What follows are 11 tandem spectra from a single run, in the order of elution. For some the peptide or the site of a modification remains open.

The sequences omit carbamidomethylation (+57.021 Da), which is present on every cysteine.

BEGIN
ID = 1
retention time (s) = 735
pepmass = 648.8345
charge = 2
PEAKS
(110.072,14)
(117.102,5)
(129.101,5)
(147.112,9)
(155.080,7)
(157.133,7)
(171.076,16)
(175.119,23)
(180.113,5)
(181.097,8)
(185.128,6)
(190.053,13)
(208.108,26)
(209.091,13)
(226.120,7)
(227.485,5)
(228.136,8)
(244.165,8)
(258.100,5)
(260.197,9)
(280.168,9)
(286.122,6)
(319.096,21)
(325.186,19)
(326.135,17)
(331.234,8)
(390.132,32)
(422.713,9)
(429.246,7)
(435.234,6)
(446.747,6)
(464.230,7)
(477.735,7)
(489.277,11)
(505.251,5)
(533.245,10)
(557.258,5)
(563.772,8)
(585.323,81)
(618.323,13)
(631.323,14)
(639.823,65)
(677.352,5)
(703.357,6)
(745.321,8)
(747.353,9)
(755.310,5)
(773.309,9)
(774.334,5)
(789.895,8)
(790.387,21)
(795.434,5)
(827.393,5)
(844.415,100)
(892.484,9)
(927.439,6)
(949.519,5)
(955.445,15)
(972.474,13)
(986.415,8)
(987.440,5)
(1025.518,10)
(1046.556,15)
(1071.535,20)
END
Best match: QPVQPEESQVR [99%]
Cleavages seen: 7 of 10
Interpreted peaks: 175.119 is y1, 208.108 is b2-H2O, 209.091 is b2-NH3, 226.120 is b2, 228.136 is VQ internal, 325.186 is b3, 422.713 is y7(2+), 435.234 is b4-H2O, 477.735 is y8-H2O(2+), 489.277 is y4, 618.323 is y5, 639.823 is p-H2O(2+), 747.353 is y6, 827.393 is y7-NH3, 844.415 is y7, 955.445 is y8-NH3, 972.474 is y8, 1071.535 is y9

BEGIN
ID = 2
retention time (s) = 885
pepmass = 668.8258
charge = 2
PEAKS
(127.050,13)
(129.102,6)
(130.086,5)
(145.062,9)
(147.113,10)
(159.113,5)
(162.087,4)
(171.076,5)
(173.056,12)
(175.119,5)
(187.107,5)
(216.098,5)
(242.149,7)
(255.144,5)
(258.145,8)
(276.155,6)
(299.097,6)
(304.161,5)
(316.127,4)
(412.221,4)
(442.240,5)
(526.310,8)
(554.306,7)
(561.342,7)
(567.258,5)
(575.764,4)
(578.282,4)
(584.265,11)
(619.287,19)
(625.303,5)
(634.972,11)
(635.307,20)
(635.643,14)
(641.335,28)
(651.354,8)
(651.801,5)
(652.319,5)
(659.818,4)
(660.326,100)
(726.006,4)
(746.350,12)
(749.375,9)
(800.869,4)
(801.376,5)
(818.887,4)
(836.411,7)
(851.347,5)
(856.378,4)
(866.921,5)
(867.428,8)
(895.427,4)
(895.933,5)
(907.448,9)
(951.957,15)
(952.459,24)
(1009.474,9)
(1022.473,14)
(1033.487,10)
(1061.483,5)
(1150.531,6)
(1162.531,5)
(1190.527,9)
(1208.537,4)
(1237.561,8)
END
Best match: not identified

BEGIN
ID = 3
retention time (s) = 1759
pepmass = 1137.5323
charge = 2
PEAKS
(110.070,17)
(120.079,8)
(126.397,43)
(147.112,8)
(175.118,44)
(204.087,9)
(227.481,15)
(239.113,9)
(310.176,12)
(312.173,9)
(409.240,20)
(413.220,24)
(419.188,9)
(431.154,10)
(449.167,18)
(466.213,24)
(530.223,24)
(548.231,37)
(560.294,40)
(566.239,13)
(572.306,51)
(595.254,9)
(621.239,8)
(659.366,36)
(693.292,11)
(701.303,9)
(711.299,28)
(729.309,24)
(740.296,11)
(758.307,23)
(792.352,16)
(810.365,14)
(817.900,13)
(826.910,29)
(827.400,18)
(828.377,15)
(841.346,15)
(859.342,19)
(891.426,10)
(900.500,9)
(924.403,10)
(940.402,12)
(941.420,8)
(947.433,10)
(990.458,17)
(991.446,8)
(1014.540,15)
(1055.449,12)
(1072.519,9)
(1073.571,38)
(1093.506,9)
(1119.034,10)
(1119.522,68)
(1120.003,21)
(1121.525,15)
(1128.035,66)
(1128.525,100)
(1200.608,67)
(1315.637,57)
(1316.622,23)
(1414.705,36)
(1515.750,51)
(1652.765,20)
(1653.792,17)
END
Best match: ESFQEHTVDGENQIVFTHR at M+1 [99%]
Cleavages seen: 15 of 18
Interpreted peaks: 110.070 is H immonium, 120.079 is F immonium, 175.118 is y1, 239.113 is HT internal, 312.173 is y2, 413.220 is y3, 560.294 is y4, 572.306 is y9(2+), 659.366 is y5, 740.296 is b6-H2O, 758.307 is b6, 817.900 is y14-H2O(2+), 826.910 is y14(2+), 841.346 is b7-H2O, 859.342 is b7, 891.426 is y15(2+), 900.500 is y7, 940.402 is b8-H2O, 1014.540 is y8, 1055.449 is b9-H2O, 1072.519 is y18(2+), 1128.035 is p-H2O(2+), 1128.525 is p-NH3(2+), 1200.608 is y10, 1315.637 is y11, 1414.705 is y12, 1515.750 is y13

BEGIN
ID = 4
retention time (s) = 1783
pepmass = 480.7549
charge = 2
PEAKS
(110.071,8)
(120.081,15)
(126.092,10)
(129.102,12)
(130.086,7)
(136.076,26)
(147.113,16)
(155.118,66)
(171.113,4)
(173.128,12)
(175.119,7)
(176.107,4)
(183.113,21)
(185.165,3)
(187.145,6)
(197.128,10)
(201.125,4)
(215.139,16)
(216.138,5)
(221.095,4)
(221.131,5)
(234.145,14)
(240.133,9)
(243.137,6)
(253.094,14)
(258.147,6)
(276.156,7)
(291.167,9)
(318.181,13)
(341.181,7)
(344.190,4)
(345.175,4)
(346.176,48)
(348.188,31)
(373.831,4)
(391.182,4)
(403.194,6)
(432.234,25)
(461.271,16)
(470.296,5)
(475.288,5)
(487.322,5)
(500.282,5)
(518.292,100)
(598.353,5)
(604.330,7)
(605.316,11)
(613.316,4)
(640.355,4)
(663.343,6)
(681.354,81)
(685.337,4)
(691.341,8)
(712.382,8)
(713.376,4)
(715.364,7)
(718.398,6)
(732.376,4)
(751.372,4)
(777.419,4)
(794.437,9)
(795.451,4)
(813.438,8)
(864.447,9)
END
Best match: FTVTLETK and a sodium ion in place of a proton (+21.982 Da), position not fixed by the fragments [40%]; other [60%]
Interpreted peaks: 120.081 is F immonium, 129.102 is y1-H2O, 130.086 is y1-NH3, 147.113 is y1, 221.131 is a2, 348.188 is b3, 613.316 is y5, 712.382 is y6, 813.438 is y7

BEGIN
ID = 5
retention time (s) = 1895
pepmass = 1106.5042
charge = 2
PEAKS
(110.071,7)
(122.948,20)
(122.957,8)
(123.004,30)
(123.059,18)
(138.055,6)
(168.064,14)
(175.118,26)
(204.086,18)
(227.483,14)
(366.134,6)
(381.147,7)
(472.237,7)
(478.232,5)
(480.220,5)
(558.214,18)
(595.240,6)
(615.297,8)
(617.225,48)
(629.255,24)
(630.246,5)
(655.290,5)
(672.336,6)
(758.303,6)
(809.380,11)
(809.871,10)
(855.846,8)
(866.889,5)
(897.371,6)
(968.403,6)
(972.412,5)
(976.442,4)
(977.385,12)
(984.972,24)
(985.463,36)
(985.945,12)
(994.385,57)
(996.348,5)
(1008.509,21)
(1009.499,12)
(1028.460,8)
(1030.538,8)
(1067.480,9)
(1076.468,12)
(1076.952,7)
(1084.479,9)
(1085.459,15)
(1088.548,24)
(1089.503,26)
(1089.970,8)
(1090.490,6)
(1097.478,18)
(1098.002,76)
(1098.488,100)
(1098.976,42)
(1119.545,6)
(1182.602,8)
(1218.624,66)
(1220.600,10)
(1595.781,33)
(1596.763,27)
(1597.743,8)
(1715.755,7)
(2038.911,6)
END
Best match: NEHVDYVDVGGAYVGPTQNR + a sodium ion in place of a proton (+21.982 Da) (site open) [40%]; other [60%]
Interpreted peaks: 110.071 is H immonium, 175.118 is y1, 381.147 is b3, 480.220 is b4, 595.240 is b11-H2O(2+), 617.225 is b5, 672.336 is y6, 866.889 is y16(2+), 976.442 is y18-NH3(2+), 984.972 is y18(2+), 994.385 is b8, 1097.478 is p-H2O(2+), 1098.002 is p-NH3(2+), 1119.545 is y11, 1218.624 is y12, 1595.781 is y15, 1715.755 is y16-NH3

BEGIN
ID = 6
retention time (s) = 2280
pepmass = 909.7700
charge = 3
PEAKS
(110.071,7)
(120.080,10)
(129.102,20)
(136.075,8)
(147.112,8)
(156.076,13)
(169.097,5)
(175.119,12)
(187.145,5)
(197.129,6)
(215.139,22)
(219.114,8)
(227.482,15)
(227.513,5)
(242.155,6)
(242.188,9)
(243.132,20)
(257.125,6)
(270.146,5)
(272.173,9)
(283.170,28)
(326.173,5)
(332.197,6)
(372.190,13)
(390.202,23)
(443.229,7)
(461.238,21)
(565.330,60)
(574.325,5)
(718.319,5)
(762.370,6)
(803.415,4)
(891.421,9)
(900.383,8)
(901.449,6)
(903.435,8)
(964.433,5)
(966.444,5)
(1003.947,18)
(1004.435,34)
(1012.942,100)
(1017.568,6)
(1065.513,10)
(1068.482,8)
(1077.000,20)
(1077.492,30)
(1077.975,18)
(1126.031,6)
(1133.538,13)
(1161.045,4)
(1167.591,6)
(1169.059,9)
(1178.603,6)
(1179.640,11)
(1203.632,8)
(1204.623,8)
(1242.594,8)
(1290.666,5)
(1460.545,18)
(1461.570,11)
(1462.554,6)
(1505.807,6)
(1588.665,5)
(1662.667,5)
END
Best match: ELFALKPMNCPGHCLMFDHRPR at M+1 [90%]
Cleavages seen: 9 of 21
Interpreted peaks: 110.071 is H immonium, 120.080 is F immonium, 175.119 is y1, 215.139 is a2, 219.114 is FA internal, 242.188 is LK internal, 243.132 is b2, 272.173 is y2, 283.170 is y4(2+), 332.197 is LFA internal, 372.190 is b3-H2O, 390.202 is b3, 443.229 is b4-H2O, 461.238 is b4, 565.330 is y4, 574.325 is b5, 903.435 is p-H2O(3+), 964.433 is y15(2+), 1003.947 is y16-H2O(2+), 1004.435 is y16-NH3(2+), 1012.942 is y16(2+), 1068.482 is y17-NH3(2+), 1077.000 is y17(2+), 1077.492 is y17(2+)+i, 1133.538 is y18(2+), 1169.059 is y19(2+), 1242.594 is y20(2+)

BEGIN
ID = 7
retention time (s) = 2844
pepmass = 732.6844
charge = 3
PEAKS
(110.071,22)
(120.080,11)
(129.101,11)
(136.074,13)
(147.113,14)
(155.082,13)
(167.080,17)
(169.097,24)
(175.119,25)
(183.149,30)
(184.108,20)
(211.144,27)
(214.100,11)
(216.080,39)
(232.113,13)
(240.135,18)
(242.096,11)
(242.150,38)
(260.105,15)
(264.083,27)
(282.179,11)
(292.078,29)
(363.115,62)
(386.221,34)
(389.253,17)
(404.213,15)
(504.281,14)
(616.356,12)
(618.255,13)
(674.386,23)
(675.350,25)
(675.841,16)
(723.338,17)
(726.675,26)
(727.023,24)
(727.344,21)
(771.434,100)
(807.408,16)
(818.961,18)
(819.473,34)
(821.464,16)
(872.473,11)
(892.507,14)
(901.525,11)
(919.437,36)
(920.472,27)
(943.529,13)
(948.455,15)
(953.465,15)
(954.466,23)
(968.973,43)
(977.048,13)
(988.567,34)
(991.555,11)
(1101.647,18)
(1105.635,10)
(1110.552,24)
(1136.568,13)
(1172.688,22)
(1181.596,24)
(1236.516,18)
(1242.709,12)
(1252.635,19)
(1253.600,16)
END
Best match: QMVGQVNVEMDATPGIDLTR, carrying a sodium ion in place of a proton (+21.982 Da) at an undetermined site [40%]; other [60%]
Interpreted peaks: 175.119 is y1, 232.113 is a2, 242.096 is b2-H2O, 260.105 is b2, 386.221 is y7(2+), 389.253 is y3, 504.281 is y4, 674.386 is y6, 726.675 is p-H2O(3+), 771.434 is y7, 872.473 is y8, 919.437 is y17(2+), 943.529 is y9, 968.973 is y18(2+)

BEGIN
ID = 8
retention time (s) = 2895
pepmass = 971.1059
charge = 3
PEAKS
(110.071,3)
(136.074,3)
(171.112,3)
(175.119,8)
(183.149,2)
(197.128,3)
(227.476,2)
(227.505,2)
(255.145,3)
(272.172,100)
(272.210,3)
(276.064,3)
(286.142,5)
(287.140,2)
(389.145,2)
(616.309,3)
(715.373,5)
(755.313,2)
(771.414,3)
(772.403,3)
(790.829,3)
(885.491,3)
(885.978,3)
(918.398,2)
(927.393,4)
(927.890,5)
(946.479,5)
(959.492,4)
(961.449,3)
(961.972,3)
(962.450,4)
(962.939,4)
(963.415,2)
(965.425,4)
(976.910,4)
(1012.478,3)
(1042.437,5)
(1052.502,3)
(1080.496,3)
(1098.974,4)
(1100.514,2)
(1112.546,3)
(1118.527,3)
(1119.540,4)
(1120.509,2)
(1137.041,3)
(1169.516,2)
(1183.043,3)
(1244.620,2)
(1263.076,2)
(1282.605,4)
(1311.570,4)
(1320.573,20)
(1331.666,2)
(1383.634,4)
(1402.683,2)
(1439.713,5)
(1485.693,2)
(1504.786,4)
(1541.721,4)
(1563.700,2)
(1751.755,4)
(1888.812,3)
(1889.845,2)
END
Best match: not identified

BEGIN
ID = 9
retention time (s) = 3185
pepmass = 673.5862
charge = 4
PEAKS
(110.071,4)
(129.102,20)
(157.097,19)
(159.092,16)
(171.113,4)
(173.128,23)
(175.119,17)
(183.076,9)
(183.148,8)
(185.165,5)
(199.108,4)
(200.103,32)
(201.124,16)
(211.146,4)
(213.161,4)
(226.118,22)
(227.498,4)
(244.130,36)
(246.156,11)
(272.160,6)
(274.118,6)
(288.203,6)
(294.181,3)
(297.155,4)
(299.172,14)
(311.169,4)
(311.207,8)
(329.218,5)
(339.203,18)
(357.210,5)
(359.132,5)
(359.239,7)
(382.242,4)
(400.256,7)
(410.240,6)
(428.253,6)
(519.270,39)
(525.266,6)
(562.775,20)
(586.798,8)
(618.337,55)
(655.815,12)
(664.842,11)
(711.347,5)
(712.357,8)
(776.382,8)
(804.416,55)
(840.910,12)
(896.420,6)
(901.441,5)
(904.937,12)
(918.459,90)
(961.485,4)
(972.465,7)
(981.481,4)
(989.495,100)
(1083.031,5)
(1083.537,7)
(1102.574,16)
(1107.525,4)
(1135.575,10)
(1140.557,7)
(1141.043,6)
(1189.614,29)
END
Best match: AQVLDWGLQEQLWPHMEAMRPR [99%]
Cleavages seen: 12 of 21
Interpreted peaks: 110.071 is H immonium, 159.092 is W immonium, 175.119 is y1, 183.076 is b2-NH3, 200.103 is b2, 299.172 is b3, 359.132 is DWG internal, 562.775 is y9(2+), 655.815 is y10(2+), 712.357 is y11(2+), 776.382 is y12(2+), 840.910 is y13(2+), 896.420 is y14-NH3(2+), 901.441 is b15(2+), 904.937 is y14(2+), 961.485 is y15(2+), 981.481 is y16-NH3(2+), 1083.031 is y17(2+), 1083.537 is y17(2+)+i, 1107.525 is y9-NH3, 1140.557 is b10

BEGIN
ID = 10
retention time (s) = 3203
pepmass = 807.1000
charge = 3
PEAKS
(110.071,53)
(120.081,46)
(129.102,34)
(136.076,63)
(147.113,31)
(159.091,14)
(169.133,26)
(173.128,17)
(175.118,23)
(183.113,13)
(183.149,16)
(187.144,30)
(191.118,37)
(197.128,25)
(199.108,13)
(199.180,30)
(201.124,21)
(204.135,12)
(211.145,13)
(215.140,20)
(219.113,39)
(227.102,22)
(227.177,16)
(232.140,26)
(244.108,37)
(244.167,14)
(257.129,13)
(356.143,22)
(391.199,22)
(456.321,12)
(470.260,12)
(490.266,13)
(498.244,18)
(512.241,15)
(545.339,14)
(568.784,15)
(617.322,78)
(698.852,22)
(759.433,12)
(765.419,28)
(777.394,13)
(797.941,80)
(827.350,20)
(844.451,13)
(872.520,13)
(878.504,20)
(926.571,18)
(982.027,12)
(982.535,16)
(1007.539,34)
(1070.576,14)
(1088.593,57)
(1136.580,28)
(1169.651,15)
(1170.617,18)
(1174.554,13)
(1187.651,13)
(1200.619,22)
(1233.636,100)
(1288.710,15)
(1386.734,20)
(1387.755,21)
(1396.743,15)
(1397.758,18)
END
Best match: unknown

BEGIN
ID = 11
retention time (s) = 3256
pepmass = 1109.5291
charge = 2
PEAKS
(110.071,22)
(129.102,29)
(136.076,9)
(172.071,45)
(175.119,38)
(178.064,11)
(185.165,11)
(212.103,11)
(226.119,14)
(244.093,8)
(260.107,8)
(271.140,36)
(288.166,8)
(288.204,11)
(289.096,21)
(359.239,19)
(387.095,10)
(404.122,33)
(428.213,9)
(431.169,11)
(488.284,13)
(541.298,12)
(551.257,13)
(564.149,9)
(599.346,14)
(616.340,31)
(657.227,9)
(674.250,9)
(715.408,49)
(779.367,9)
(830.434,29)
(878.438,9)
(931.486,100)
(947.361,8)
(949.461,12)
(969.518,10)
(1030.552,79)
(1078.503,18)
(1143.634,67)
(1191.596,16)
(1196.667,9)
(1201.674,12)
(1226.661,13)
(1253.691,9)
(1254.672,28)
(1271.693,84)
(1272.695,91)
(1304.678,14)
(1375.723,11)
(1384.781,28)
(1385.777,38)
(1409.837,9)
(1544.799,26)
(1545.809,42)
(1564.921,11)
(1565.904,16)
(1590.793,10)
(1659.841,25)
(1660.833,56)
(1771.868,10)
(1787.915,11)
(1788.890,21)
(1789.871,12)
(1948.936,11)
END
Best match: GNVCQDCIQLVTDVQEALR [99%]
Cleavages seen: 17 of 18
Interpreted peaks: 172.071 is b2, 175.119 is y1, 244.093 is QD internal, 260.107 is VC internal, 271.140 is b3, 288.204 is y2, 289.096 is CQ internal, 359.239 is y3, 404.122 is CQD internal, 428.213 is VQEA internal, 431.169 is b4, 488.284 is y4, 564.149 is CQDC internal, 616.340 is y5, 657.227 is b6-NH3, 674.250 is b6, 715.408 is y6, 830.434 is y7, 931.486 is y8, 947.361 is b8, 1030.552 is y9, 1143.634 is y10, 1253.691 is y11-H2O, 1254.672 is y11-NH3, 1271.693 is y11, 1272.695 is y11+i, 1384.781 is y12, 1385.777 is y12+i, 1544.799 is y13, 1545.809 is y13+i, 1659.841 is y14, 1787.915 is y15

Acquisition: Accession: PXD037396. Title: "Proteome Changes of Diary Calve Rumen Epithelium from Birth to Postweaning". organism=Bos taurus. Experimental condition: strain: Holstein; material: rumen epithelium. The protease used was trypsin. Tandem mass spectra were obtained on Q Exactive HF by means of HCD fragmentation.